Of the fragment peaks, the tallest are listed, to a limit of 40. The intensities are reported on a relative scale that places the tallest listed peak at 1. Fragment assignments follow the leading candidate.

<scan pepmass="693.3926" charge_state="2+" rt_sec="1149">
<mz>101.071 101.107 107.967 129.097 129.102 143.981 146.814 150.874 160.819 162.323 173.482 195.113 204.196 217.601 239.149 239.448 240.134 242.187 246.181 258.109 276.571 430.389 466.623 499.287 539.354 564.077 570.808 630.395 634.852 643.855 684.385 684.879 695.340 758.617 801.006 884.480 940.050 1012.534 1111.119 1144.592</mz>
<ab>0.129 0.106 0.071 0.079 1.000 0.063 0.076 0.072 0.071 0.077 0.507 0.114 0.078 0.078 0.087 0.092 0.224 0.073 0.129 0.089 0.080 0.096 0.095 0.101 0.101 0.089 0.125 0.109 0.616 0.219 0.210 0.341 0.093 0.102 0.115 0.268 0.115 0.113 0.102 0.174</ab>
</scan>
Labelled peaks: 101.071 Q immonium; 101.107 a(1); 242.187 b(2); 246.181 y(2); 499.287 b(4); 570.808 b(9)++; 630.395 y(5); 634.852 b(10)++; 684.385 prec-H2O++; 684.879 prec-NH3++; 884.480 b(7); 1012.534 b(8); 1144.592 y(9)
Assignment: KLQEQEKQQKV - 99%
Mods: none | Theoretical neutral mass: 1384.7674 Da | Cleavages seen: 7 of 10 | Protein: Sperm-associated antigen 7 (SPAG7, O75391) | Location: 36-46 | Neutral mass: 1384.771 Da

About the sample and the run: The sample was sourced from Homo sapiens. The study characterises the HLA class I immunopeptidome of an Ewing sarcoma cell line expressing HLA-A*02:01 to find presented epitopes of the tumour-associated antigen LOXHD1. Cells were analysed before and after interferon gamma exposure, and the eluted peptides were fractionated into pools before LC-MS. Sample details: run type: fraction series; strain: SK-N-MC expressing HLA-A*02:01; material: cells; health: Ewing sarcoma; treatment: interferon gamma; dose: 100 IU/mL; time: 24 h; extract: HLA class I peptides (bb7.2 immunoprecipitation); fraction: 8. Was there a digestion step? No, the peptides were measured without protease treatment. The peptide ions were fragmented by HCD; the mass spectrometer was Orbitrap Fusion.